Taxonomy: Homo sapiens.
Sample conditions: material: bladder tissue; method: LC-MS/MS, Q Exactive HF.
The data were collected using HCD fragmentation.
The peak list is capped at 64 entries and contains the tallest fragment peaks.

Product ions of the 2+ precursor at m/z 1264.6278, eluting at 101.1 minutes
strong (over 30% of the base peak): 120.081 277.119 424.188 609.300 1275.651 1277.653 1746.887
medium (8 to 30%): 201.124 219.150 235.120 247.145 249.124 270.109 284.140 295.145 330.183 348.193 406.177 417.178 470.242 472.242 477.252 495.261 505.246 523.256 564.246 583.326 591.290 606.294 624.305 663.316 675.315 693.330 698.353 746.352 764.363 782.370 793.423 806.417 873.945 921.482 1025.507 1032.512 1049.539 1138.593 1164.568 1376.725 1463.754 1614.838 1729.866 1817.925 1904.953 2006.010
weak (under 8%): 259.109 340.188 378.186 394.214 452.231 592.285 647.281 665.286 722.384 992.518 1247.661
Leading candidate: EFFVTSAPWSVIDQQAIHPELN
ID confidence: 99%
Modifications: none
Calculated monoisotopic mass: 2527.2383 Da
Mass error: +1.1 ppm
Matched intensity: 78%
Backbone bonds with an ion: 16 of 21
Species: Homo sapiens
Peak annotations:
  120.081 F immonium
  201.124 internal VT
  219.150 internal FV-CO
  235.120 internal HP
  247.145 internal FV
  249.124 a2
  259.109 b2-H2O
  277.119 b2
  284.140 internal PW
  295.145 internal FF
  330.183 internal FVT-H2O
  340.188 internal PEL
  348.193 internal FVT
  394.214 internal FFV
  406.177 b3-H2O
  424.188 b3
  470.242 internal PWSV
  472.242 y4
  495.261 a4
  505.246 b4-H2O
  523.256 b4
  583.326 internal PWSVI
  591.290 y5-H2O
  606.294 b5-H2O
  609.300 y5
  624.305 b5
  693.330 b6-H2O
  698.353 internal PWSVID
  722.384 y6
  764.363 b7-H2O
  782.370 b7
  793.423 y7
  873.945 y15++
  921.482 y8
  1032.512 y9-NH3
  1049.539 y9
  1164.568 y10
  1277.653 y11
  1376.725 y12
  1463.754 y13
  1729.866 y15-NH3
  1746.887 y15
  1817.925 y16
  1904.953 y17
  2006.010 y18